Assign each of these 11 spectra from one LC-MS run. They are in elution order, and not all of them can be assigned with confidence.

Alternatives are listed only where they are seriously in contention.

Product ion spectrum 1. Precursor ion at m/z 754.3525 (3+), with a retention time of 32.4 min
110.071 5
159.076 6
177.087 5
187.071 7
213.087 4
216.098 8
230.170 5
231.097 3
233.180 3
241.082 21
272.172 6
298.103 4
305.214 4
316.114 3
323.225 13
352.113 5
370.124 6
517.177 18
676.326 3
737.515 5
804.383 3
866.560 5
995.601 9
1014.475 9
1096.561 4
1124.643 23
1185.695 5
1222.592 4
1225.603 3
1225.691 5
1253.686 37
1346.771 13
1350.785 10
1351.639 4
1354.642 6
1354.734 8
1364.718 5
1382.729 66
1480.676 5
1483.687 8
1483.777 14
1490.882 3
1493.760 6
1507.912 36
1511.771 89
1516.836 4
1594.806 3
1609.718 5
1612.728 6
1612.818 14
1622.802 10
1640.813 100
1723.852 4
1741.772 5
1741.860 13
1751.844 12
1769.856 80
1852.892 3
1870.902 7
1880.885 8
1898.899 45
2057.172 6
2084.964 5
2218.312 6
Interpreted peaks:
* 177.087 = y2
* 737.515 = b1
* 866.560 = b2
* 995.601 = b3
* 1124.643 = b4
* 1253.686 = b5
* 1382.729 = b6
* 1511.771 = b7
* 1640.813 = b8
* 1769.856 = b9
* 1898.899 = b10
* 1014.475 = b11²⁺
* 2084.964 = b12
* 159.076 = y2-H2O
* 216.098 = y3-H2O
* 1364.718 = b6-H2O
* 1493.760 = b7-H2O
* 1622.802 = b8-H2O
* 1751.844 = b9-H2O
* 1880.885 = b10-H2O
* 1225.691 = a5
* 1354.734 = a6
* 1483.777 = a7
* 1612.818 = a8
* 1741.860 = a9
* 1870.902 = a10
* 187.071 = internal EG
* 298.103 = internal EEG-H2O
* 316.114 = internal EEG
* 517.177 = internal EEEE
* 305.214 = intact tag
Best match: (tmtpro)-K(tmtpro)EEEEEEEEEEGAS
Est. probability: 99%
Formula: C80[13C]14H147N17[15N]4O42
Organism: Rattus norvegicus
Neutral mass: 2260.036 Da

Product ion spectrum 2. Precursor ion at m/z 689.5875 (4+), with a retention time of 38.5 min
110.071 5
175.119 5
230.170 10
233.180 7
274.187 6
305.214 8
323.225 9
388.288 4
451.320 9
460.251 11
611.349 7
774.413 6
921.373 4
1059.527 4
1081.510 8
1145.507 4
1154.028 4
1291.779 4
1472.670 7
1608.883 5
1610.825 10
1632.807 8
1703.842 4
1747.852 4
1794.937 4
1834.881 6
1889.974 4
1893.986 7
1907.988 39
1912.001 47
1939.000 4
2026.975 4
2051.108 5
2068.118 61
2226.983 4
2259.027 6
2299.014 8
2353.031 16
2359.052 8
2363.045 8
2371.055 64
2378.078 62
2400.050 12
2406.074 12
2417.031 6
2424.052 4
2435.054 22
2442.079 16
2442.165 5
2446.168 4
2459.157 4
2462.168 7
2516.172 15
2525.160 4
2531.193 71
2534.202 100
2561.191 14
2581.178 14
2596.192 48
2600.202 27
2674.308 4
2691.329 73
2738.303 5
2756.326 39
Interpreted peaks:
* 451.320 = y1
* 611.349 = y2
* 774.413 = y3
* 1632.807 = b9
* 1703.842 = b10
* 1834.881 = b11
* 1059.527 = y6-CH4SO
* 305.214 = intact tag
Best match: (tmtpro)-SENK(tmtpro)NEGQDAMM(ox)YC(cam)K(tmtpro) and a sodium ion in place of a proton (+21.982 Da), position not fixed by the fragments
Est. probability: 35%
Neutral mass: 2754.321 Da

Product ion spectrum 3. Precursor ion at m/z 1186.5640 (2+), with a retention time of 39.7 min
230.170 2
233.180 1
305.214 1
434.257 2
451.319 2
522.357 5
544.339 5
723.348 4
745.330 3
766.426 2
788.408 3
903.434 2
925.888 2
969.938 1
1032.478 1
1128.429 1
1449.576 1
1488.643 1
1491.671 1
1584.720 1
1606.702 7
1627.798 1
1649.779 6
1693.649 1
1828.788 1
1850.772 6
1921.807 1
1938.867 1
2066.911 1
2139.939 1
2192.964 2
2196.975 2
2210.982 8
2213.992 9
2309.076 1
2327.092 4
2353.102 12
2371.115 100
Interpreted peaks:
* 451.319 = y1
* 522.357 = y2
* 766.426 = y4
* 903.434 = y5
* 1032.478 = y6
* 1649.779 = y12
* 1938.867 = y15
* 969.938 = y15²⁺
* 434.257 = b1
* 723.348 = b4
* 1606.702 = b12
* 1850.772 = b14
* 1921.807 = b15
* 305.214 = intact tag
Best match: (tmtpro)-ESSDSTNTTIEDEDAK(tmtpro) with a sodium ion in place of a proton (+21.982 Da); the site is not settled
Est. probability: 40%
Neutral mass: 2371.113 Da

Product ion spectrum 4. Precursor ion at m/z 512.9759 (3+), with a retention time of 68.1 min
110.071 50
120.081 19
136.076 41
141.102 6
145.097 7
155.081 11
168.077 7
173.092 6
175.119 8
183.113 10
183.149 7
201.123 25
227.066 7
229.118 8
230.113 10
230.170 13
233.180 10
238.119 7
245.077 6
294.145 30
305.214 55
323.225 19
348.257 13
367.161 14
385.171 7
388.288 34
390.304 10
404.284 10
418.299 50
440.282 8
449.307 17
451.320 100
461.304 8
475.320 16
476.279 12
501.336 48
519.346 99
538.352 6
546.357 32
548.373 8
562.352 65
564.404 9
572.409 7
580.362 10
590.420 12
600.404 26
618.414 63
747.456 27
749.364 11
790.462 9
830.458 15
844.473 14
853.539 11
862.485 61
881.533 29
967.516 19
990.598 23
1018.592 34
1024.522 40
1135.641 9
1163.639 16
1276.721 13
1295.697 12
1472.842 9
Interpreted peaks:
* 451.320 = y1
* 562.352 = y2
* 790.462 = y4
* 418.299 = b1
* 519.346 = b2
* 618.414 = b3
* 747.456 = b4
* 862.485 = b5
* 501.336 = b2-H2O
* 600.404 = b3-H2O
* 844.473 = b5-H2O
* 390.304 = a1
* 590.420 = a3
* 183.113 = internal TV-H2O
* 201.123 = internal TV
* 227.066 = internal ED-H2O
* 229.118 = internal VE
* 245.077 = internal ED
* 305.214 = intact tag
Best match: (tmtpro)-LTVEDLE(-h2o)K(tmtpro)
Est. probability: 50%
Other possibilities: (tmtpro)-LTVED(-h2o)LEK(tmtpro) (confidence 40%)
These differ only in where the modification sits.
Organism: Rattus norvegicus
Neutral mass: 1535.906 Da

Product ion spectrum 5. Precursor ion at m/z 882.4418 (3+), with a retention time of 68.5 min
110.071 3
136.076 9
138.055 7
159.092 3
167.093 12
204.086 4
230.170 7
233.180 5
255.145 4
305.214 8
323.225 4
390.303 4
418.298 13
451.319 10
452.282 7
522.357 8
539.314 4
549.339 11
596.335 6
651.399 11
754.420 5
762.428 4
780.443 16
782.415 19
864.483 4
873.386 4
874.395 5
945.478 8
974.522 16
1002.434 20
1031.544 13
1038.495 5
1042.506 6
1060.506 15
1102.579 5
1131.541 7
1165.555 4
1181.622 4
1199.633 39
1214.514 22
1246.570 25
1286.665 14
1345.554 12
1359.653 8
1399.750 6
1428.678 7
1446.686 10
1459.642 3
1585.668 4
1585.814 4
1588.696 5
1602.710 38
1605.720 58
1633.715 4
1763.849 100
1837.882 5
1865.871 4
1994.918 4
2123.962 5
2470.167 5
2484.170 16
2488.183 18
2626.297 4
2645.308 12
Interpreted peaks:
* 451.319 = y1
* 522.357 = y2
* 651.399 = y3
* 780.443 = y4
* 974.522 = y5
* 1031.544 = y6
* 1102.579 = y7
* 1199.633 = y8
* 1286.665 = y9
* 1399.750 = y10
* 1585.814 = y12
* 452.282 = b1
* 539.314 = b2
* 596.335 = b3
* 782.415 = b4
* 945.478 = b5
* 1060.506 = b6
* 1131.541 = b7
* 1246.570 = b8
* 1359.653 = b9
* 1446.686 = b10
* 1865.871 = b14
* 1994.918 = b15
* 2123.962 = b16
* 762.428 = y4-H2O
* 1181.622 = y8-H2O
* 1428.678 = b10-H2O
* 754.420 = a4
* 1837.882 = a14
* 2645.308 = p
* 110.071 = H immonium
* 136.076 = Y immonium
* 159.092 = W immonium
* 305.214 = intact tag
Best match: (tmtpro)-FSGWYDADLSPAGH(cam)EEAK(tmtpro)
Est. probability: 90%
Formula: C107[13C]14H175N25[15N]4O37
Organism: Rattus norvegicus
Neutral mass: 2644.304 Da

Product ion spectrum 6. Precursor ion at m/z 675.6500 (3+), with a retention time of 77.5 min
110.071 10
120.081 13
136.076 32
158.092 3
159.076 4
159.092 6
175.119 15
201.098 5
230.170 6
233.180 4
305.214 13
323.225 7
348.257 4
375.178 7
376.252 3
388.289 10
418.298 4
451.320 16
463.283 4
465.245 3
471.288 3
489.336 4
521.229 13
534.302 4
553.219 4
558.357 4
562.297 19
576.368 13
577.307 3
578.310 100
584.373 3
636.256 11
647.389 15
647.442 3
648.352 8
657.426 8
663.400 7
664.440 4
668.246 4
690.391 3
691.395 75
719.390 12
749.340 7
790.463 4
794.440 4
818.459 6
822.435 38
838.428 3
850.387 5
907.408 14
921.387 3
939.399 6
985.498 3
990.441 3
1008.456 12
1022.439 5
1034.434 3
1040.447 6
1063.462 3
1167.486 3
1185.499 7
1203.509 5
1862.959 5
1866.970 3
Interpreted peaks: none
Best match: none found
Neutral mass: 2023.928 Da

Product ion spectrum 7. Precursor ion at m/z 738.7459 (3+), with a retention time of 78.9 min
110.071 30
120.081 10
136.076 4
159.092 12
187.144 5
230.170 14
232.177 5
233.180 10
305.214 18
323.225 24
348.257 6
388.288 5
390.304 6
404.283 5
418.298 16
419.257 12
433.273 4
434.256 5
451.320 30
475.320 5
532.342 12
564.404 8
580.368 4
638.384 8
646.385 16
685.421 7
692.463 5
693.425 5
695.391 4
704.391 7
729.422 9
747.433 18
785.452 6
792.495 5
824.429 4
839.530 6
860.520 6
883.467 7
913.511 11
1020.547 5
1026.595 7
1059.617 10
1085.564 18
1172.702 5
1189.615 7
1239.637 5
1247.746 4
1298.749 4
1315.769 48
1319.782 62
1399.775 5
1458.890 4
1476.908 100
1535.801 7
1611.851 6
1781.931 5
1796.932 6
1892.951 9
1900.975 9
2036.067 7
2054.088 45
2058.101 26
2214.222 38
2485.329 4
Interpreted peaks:
* 451.320 = y1
* 580.368 = y2
* 1399.775 = y9
* 1611.851 = y11
* 1796.932 = y13
* 418.298 = b1
* 1535.801 = b11
* 390.304 = a1
* 2214.222 = p
* 305.214 = intact tag
Best match: (tmtpro)-IANPDQLLTQDVEK(tmtpro), carrying a sodium ion in place of a proton (+21.982 Da) at an undetermined site
Est. probability: 35%
Neutral mass: 2213.216 Da

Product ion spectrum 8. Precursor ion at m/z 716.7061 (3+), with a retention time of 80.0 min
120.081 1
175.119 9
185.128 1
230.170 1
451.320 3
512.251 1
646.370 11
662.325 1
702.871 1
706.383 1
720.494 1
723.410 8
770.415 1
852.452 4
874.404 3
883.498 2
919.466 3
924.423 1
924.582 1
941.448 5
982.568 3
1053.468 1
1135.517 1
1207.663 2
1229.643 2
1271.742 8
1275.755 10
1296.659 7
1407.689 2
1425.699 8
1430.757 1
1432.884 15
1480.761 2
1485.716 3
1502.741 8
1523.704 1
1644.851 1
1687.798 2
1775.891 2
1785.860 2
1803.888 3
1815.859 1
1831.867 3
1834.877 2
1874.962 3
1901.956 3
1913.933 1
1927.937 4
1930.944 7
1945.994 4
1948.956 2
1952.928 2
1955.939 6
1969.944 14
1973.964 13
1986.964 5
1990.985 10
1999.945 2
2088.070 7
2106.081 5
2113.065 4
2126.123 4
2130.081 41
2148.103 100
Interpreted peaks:
* 175.119 = y1
* 646.370 = y6
* 919.466 = y9
* 1296.659 = y12
* 1425.699 = y13
* 1687.798 = y15
* 723.410 = b3
* 852.452 = b4
* 1229.643 = b7
* 1502.741 = b10
* 1803.888 = b13
* 1053.468 = y10-NH3
* 1407.689 = y13-H2O
* 1523.704 = y14-NH3
* 706.383 = b3-NH3
* 1485.716 = b10-NH3
* 1785.860 = b13-H2O
* 1775.891 = a13
* 2148.103 = p
* 120.081 = F immonium
Best match: (tmtpro)-RFDEILEASDGIMVAR plus a sodium ion in place of a proton (+21.982 Da), site not determined
Est. probability: 40%
Neutral mass: 2147.096 Da

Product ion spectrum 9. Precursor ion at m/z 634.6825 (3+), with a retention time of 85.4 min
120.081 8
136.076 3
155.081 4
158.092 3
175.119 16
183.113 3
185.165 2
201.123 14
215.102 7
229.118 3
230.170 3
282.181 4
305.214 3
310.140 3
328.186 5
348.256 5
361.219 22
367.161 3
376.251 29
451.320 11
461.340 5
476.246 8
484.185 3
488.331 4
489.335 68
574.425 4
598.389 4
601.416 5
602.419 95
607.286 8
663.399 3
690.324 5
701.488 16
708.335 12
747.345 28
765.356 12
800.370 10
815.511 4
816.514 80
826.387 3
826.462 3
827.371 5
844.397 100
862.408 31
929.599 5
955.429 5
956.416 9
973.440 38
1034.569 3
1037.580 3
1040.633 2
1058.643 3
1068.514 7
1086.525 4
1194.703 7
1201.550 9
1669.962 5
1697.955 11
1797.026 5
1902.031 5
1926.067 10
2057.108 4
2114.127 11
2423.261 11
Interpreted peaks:
* 175.119 = y1
* 361.219 = y3
* 476.246 = y4
* 607.286 = y5
* 690.324 = y6
* 747.345 = y7
* 844.397 = y8
* 973.440 = y9
* 1086.525 = y10
* 1201.550 = y11
* 376.251 = b1
* 489.335 = b2
* 602.419 = b3
* 701.488 = b4
* 816.514 = b5
* 929.599 = b6
* 1058.643 = b7
* 158.092 = y1-NH3
* 826.387 = y8-H2O
* 827.371 = y8-NH3
* 955.429 = y9-H2O
* 956.416 = y9-NH3
* 1068.514 = y10-H2O
* 1040.633 = b7-H2O
* 1194.703 = b9-H2O
* 348.256 = a1
* 461.340 = a2
* 574.425 = a3
* 1902.031 = p
* 155.081 = internal PG
* 201.123 = internal DL-CO
* 215.102 = internal VD
* 229.118 = internal DL
* 328.186 = internal LVD
* 367.161 = internal EPGT(-h2o)
* 484.185 = internal PGT(-h2o)MD
* 305.214 = intact tag
Best match: (tmtpro)-AILVDLEPGT(-h2o)MDSVR
Est. probability: 45%
Neutral mass: 1901.026 Da

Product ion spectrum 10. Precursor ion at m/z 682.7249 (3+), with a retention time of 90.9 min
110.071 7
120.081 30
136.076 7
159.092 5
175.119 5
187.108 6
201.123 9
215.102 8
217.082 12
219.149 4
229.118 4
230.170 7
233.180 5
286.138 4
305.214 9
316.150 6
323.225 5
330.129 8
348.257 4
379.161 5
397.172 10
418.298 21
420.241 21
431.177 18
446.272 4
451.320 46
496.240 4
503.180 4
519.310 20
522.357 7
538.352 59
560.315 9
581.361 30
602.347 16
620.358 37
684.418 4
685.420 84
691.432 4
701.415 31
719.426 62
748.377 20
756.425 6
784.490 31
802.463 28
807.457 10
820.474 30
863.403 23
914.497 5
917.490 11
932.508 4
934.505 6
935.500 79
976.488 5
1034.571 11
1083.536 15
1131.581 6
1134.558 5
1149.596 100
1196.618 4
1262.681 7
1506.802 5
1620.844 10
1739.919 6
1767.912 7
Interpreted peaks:
* 451.320 = y1
* 538.352 = y2
* 685.420 = y3
* 784.490 = y4
* 420.241 = b1
* 519.310 = b2
* 620.358 = b3
* 719.426 = b4
* 820.474 = b5
* 935.500 = b6
* 1034.571 = b7
* 1149.596 = b8
* 1262.681 = b9
* 602.347 = b3-H2O
* 701.415 = b4-H2O
* 802.463 = b5-H2O
* 917.490 = b6-H2O
* 1131.581 = b8-H2O
* 691.432 = a4
* 187.108 = internal DV-CO
* 201.123 = internal VT
* 215.102 = internal DV
* 217.082 = internal TD
* 229.118 = internal DI
* 316.150 = internal VTD
* 330.129 = internal DVD
* 431.177 = internal TDVD
* 120.081 = F immonium
* 305.214 = intact tag
Best match: (tmtpro)-N(deam)VTVTDVDIVFSK(tmtpro)
Est. probability: 99%
Formula: C80[13C]14H154N16[15N]4O29
Organism: Rattus norvegicus
Neutral mass: 2045.153 Da

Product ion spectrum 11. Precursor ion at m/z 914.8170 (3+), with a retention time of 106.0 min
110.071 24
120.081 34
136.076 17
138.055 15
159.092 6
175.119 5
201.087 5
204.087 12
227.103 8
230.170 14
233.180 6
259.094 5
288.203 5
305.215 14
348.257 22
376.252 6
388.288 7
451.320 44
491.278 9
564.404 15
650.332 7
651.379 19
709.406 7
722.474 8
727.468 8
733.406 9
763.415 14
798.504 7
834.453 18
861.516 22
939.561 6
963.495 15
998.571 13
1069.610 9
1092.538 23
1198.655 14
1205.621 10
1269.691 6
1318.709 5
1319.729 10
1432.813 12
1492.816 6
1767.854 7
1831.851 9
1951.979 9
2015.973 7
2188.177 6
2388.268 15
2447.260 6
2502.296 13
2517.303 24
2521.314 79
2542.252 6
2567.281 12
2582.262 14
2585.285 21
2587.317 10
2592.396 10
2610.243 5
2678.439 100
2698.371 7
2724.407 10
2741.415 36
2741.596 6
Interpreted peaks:
* 451.320 = y1
* 564.404 = y2
* 727.468 = y3
* 798.504 = y4
* 1492.816 = y10
* 376.252 = b1
* 491.278 = b2
* 733.406 = b4
* 1831.851 = b13
* 2015.973 = b15
* 2188.177 = y16-CH4SO
* 1767.854 = b13-CH4SO
* 1951.979 = b15-CH4SO
* 348.257 = a1
* 136.076 = Y immonium
* 305.215 = intact tag
Best match: (tmtpro)-ADLEM(ox)QIESLTEELAYLK(tmtpro) + a sodium ion in place of a proton (+21.982 Da) (site open)
Est. probability: 90%
Neutral mass: 2741.429 Da

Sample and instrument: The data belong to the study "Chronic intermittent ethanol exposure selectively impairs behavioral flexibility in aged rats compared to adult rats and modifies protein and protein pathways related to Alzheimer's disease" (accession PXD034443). The sample comes from Rattus norvegicus. Conditions of this sample: material: hippocampus; time: aged (70 weeks old at start); tmt mix: ethanol gavage and water gavage rats; fraction: 24. The proteins were cleaved with trypsin. The instrument used was Q Exactive HF.